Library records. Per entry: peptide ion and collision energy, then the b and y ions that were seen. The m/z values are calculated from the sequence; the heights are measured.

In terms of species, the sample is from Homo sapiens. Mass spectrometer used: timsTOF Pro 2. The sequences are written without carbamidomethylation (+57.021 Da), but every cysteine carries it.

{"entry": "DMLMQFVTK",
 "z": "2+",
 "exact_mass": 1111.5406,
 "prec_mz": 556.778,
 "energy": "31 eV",
 "peak_mz": [247.075,360.159,494.297,622.356,753.396,866.480],
 "i": [678,778,674,430,999,416],
 "assignment": ["b2","b3","y4","y5","y6","y7"]}

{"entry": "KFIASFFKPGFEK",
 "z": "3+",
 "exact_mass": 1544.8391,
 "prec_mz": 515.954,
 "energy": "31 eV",
 "peak_mz": [276.155,276.171,389.255,423.224,460.292,480.245,500.269,543.785,547.324,577.298,579.303,635.845,635.853,694.392,705.393,709.379,841.461,852.461,999.530,1086.562,1157.599],
 "i": [416,78,333,387,282,338,360,321,86,999,573,602,343,353,818,482,157,495,289,242,287],
 "assignment": ["y2","b2","b3","y3","b4","y4","y8++","y9++","b5","y5","y10++","y11++","b11++","b6","y6","y12++","b7","y7","y8","y9","y10"]}

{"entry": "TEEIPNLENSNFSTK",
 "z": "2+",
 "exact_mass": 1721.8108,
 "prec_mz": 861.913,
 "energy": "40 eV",
 "peak_mz": [231.098,335.193,360.140,473.224,482.261,683.336,797.379,797.404,926.421,1039.505,1040.490,1250.601,1388.633],
 "i": [679,730,769,870,741,589,724,618,999,443,612,926,320],
 "assignment": ["b2","y3","b3","b4","y4","y6","y7","b7","y8","y9","b9","y11","b12"]}

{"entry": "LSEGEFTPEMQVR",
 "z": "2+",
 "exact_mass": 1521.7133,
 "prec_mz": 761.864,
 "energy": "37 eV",
 "peak_mz": [402.246,516.230,533.286,662.329,663.298,759.382,764.346,860.429,1007.498,1136.541,1193.562,1322.604],
 "i": [740,456,578,532,790,999,559,524,338,323,376,304],
 "assignment": ["y3","b5","y4","y5","b6","y6","b7","y7","y8","y9","y10","y11"]}

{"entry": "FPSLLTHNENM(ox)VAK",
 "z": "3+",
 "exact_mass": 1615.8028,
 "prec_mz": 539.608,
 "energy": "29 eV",
 "peak_mz": [218.150,245.128,317.218,411.195,445.245,464.254,479.724,530.248,578.297,586.790,643.332,650.803,686.848,700.337,707.339,735.375,735.856,821.382,958.441,1039.521,1059.489,1172.573],
 "i": [187,210,171,178,157,202,373,301,175,147,124,50,999,130,210,230,728,251,111,115,100,176],
 "assignment": ["y2","b2","y3","y7++","b4","y4","y8++","y9++","y5","y10++","y11++","b11++","y12++","b12++","y6","y13++","b13++","y7","y8","b9","y9","y10"]}

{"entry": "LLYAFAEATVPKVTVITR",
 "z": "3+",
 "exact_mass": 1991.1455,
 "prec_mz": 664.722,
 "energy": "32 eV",
 "peak_mz": [227.175,461.276,692.912,766.446,801.964,802.458,883.496,913.583,1012.651,1113.699,1184.736],
 "i": [999,607,965,602,808,856,115,913,320,559,492],
 "assignment": ["b2","b4","y13++","y14++","y15++","b15++","y16++","y8","y9","y10","y11"]}